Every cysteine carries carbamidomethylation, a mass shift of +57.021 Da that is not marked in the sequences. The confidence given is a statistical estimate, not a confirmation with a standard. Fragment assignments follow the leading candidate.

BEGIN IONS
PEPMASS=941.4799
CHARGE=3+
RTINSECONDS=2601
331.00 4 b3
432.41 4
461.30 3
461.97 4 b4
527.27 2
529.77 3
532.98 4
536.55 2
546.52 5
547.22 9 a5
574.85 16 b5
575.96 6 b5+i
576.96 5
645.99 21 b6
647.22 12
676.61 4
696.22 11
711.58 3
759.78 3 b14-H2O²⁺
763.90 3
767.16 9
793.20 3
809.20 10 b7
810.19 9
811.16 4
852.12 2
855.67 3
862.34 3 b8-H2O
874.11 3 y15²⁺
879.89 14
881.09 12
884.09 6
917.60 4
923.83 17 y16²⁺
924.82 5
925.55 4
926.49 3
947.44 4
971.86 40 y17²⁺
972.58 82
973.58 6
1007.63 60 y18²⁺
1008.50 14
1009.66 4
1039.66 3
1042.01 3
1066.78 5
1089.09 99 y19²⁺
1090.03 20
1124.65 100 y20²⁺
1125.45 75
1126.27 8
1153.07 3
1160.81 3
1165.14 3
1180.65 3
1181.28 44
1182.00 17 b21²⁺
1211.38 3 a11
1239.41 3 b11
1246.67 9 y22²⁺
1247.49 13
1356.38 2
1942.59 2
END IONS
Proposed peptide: IGCMIAYAPVYPLSAKPEDVWSAQR (0.90)
Chemical formula: C128H196N32O36S2
Theoretical neutral mass: 2821.3931 Da
Intensity explained: 49%
Bond coverage: 10 of 24
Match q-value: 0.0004
Organism: Trichococcus patagoniensis
Order taken from the database: I1-C3, P12-W21, S22-R25

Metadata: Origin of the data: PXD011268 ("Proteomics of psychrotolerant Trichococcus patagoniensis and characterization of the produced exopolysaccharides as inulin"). The sample under study is from Trichococcus patagoniensis. Sample conditions: strain: DSM 18806T; material: cells; treatment: growth at 0 °C; extract: French press lysate, in-gel tryptic digest; fraction: gel slice b. Cleaved with trypsin. Which instrument and fragmentation? LTQ Orbitrap and CID. MS2 resolution: low (0.5 m/z tolerance).